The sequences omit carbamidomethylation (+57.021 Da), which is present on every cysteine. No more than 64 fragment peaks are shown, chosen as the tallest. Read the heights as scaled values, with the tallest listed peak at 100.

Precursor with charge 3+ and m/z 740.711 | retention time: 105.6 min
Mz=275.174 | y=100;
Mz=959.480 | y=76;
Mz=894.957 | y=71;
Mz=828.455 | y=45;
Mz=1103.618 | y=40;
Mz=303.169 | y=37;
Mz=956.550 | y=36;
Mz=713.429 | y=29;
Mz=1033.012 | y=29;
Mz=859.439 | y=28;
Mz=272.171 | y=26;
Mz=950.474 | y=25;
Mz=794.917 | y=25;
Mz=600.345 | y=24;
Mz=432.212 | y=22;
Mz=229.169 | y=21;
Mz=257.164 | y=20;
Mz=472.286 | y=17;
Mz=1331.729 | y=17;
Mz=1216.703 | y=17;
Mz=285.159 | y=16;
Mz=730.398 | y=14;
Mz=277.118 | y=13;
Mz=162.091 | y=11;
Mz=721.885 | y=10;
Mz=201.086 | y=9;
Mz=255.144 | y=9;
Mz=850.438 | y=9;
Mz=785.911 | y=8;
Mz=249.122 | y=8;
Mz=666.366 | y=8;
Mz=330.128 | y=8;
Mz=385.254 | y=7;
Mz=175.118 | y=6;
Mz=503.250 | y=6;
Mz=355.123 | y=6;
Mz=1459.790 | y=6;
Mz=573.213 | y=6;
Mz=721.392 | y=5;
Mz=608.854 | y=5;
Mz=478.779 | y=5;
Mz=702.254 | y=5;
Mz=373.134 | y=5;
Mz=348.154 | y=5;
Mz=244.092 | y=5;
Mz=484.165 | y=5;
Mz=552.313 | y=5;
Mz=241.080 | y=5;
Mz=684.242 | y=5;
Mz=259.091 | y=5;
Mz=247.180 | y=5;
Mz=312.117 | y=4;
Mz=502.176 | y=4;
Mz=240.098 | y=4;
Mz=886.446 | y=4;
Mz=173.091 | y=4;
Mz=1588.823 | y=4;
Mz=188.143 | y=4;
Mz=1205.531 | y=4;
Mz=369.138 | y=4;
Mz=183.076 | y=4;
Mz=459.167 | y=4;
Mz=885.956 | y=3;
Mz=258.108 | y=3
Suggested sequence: [Acetyl]-LFEAEEQDLFKDIQSLPR [0.80]
Precursor neutral mass: 2219.111 Da
Assignments: 173.091: internal-EA-CO, 175.118: y1, 183.076: internal-EA-H2O, 201.086: internal-EA, 240.098: internal-EQ-H2O, 241.080: internal-EE-H2O, 244.092: internal-QD, 249.122: internal-FE-CO, 255.144: y2-NH3, 258.108: internal-EQ, 259.091: internal-EE, 272.171: y2, 275.174: a2, 277.118: internal-FE, 285.159: b2-H2O, 303.169: b2, 312.117: internal-EAE-H2O, 330.128: internal-EAE, 348.154: internal-FEA, 355.123: internal-EQD-H2O, 373.134: internal-EQD, 385.254: y3, 432.212: b3, 472.286: y4, 478.779: y8 2+, 502.176: internal-EEQD, 503.250: b4, 552.313: y9 2+, 600.345: y5, 608.854: y10 2+, 666.366: y11 2+, 713.429: y6, 721.392: y12-H2O 2+, 721.885: y12-NH3 2+, 730.398: y12 2+, 785.911: y13-H2O 2+, 794.917: y13 2+, 828.455: y7, 850.438: y14-H2O 2+, 859.439: y14 2+, 885.956: y15-H2O 2+, 886.446: y15-NH3 2+, 894.957: y15 2+, 950.474: y16-H2O 2+, 956.550: y8, 959.480: y16 2+, 1033.012: y17 2+, 1103.618: y9, 1216.703: y10, 1331.729: y11, 1459.790: y12, 1588.823: y13

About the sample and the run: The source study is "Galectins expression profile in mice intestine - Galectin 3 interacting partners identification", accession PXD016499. Sample source (organism): Mus musculus. The sample: strain: C57BL/6; material: jejunum enterocytes. Cleaved with trypsin. Fragmentation = HCD.